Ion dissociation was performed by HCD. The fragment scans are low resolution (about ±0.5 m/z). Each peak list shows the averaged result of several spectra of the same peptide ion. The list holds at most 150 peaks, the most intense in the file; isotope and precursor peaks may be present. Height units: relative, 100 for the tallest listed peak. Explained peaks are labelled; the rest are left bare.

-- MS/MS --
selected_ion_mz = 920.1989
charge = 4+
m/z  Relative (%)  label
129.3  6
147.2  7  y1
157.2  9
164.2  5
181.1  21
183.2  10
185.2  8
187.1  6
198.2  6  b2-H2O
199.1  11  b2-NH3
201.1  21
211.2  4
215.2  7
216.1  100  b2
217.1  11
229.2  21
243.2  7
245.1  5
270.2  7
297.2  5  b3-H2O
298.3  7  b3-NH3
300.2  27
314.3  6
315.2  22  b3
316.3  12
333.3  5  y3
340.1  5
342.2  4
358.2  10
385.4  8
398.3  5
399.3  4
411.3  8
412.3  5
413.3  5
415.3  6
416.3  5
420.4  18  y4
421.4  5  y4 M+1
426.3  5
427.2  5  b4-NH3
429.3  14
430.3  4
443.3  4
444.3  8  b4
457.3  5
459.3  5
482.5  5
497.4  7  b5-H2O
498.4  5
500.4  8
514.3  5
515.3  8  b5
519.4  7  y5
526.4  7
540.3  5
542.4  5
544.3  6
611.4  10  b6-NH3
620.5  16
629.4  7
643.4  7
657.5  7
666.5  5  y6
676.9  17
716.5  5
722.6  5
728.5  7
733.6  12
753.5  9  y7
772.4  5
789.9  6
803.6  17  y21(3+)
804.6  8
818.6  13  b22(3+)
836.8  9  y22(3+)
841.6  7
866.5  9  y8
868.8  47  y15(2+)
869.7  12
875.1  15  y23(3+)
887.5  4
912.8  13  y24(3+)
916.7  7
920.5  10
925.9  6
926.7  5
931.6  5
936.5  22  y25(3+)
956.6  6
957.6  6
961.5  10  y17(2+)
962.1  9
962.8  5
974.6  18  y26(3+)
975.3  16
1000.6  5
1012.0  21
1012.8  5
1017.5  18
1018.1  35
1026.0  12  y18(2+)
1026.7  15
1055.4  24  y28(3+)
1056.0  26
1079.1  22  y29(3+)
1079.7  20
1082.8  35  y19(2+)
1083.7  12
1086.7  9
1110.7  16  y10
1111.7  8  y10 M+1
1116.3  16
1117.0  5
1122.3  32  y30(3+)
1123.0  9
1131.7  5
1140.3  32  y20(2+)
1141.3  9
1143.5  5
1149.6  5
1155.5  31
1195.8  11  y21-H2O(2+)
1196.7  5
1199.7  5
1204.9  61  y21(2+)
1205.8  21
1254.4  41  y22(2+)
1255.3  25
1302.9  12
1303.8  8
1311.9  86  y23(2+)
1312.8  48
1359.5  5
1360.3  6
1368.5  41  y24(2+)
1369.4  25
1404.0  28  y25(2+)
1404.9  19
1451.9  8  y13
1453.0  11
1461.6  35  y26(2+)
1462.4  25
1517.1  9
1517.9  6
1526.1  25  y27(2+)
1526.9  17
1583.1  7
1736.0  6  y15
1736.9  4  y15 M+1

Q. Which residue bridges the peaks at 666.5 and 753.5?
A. The observed gap, 87.0, agrees with the residue mass of serine (S), 87.0.

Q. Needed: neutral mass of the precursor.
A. With 1.00728 as the proton mass, (m/z − 1.00728) × 4 = 3676.766 Da.

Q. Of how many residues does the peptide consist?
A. Peptide length = 33 residues.

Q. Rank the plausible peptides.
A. SQVEALEDALDVEDLEADKRPEDLMLSFVSGEK
Conf.: 99%

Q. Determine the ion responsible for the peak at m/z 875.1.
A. The ion y23(3+) accounts for m/z 875.1: the last 23 residues (DVEDLEADKRPEDLMLSFVSGEK), charge 3+.

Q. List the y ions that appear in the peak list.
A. y1, y3, y4, y5, y6, y7, y8, y10, y13, y15, y17, y18, y19, y20, y21, y22, y23, y24, y25, y26, y27, y28, y29 and y30.